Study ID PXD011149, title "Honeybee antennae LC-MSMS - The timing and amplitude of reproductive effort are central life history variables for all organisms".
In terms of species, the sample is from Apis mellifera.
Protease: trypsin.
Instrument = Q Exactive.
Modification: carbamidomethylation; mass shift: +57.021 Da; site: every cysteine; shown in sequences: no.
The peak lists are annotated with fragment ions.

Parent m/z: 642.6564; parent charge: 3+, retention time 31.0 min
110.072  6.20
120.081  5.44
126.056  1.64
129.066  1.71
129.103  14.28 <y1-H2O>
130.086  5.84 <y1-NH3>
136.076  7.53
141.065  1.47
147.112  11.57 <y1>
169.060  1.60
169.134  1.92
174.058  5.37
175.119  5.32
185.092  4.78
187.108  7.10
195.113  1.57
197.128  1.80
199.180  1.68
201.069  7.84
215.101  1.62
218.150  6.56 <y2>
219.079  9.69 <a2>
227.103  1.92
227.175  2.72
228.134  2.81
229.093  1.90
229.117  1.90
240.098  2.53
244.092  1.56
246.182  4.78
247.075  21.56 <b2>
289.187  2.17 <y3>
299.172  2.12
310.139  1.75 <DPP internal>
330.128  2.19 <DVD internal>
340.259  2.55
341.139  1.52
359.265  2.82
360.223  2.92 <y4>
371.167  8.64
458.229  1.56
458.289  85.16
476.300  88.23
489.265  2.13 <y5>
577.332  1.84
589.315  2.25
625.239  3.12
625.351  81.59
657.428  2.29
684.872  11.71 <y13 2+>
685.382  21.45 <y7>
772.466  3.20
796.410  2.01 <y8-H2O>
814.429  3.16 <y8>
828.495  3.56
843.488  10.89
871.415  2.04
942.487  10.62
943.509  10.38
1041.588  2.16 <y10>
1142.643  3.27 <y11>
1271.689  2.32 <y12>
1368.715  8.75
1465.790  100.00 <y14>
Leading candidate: MDVDPPETVKEPVEAAAK
Est. probability: 99%
PTMs: none
Formula: C83H136N20O30S
Theoretical neutral mass: 1924.9452 Da
Error: +1.1 ppm
Share of listed intensity explained: 35%
Protein match: 26S proteasome non-ATPase regulatory subunit 1-like (LOC409699, A0A7M6UEA7)
Observed mass: 1924.947 Da
Residues whose order the peaks leave open: M1-D2, V3-D4, V9-K10, P12-V13